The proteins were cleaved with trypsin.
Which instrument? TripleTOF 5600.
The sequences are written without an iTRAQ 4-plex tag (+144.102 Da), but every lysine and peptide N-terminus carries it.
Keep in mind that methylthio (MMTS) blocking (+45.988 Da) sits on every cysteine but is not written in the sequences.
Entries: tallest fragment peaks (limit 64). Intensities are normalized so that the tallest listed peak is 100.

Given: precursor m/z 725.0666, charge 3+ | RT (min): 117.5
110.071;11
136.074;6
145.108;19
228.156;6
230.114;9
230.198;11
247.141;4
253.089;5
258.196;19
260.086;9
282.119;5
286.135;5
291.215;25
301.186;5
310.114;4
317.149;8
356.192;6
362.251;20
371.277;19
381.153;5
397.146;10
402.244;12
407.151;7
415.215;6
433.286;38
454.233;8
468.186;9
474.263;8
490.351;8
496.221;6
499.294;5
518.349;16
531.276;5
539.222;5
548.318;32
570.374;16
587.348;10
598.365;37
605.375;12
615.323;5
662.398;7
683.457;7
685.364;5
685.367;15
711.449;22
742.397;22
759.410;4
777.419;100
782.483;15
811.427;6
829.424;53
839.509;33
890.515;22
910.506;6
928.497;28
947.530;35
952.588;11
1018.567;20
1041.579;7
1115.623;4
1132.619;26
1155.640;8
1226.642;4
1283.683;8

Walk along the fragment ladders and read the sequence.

The precursor sits at m/z 725.0666 with charge 3+, so the neutral mass is 2172.178 Da.

For the y series, read from the C-terminus and start from water plus a proton (19.018):
y1 291.215: +272.197 = K(+144.10)
y2 362.251: +71.036 = A
y3 433.286: +71.035 = A
y4 548.318: +115.032 = D
y5 685.367: +137.049 = H
y6 742.397: +57.030 = G
y7 829.424: +87.027 = S
y8 928.497: +99.073 = V
y9 1041.579: +113.082 = L/I
y10 1155.640: +114.061 = N
y ion 1283.683: +128.043 = maybe Q, or A + G; order not shown
Taking the last y ion from MH+ leaves 889.50 = a gap, not read here

Starting from a proton (1.007), the b series reads from the N-terminus:
b1 258.196: +257.189 = L/I with the terminal +144.10
b2 371.277: +113.081 = L/I
b3 518.349: +147.072 = F
b4 605.375: +87.026 = S
b5 662.398: +57.023 = G
b6 777.419: +115.021 = D
b7 890.515: +113.096 = L/I
b8 947.530: +57.015 = G
b9 1018.567: +71.037 = A
b10 1132.619: +114.052 = N

Match = ILFSGDLGANLVSGHDAAK, mass (calc.) = 2172.178 Da. The steps do not tell L from I, so the letters chosen there are not shown by the ladders.

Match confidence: 99%
Assignments: 291.215 y1; 362.251 y2; 433.286 y3; 548.318 y4; 685.367 y5; 742.397 y6; 829.424 y7; 415.215 y7++; 928.497 y8; 1041.579 y9; 1155.640 y10; 1226.642 y11; 1283.683 y12; 258.196 b1; 371.277 b2; 518.349 b3; 605.375 b4; 662.398 b5; 777.419 b6; 890.515 b7; 947.530 b8; 1018.567 b9; 1132.619 b10; 811.427 y7-H2O; 759.410 b6-H2O; 230.198 a1; 490.351 a3; 260.086 internal SGD; 282.119 internal SGH; 310.114 internal GHD; 356.192 internal LGAN; 381.153 internal GHDA; 397.146 internal SGHD; 110.071 imm. H; 145.108 cleaved tag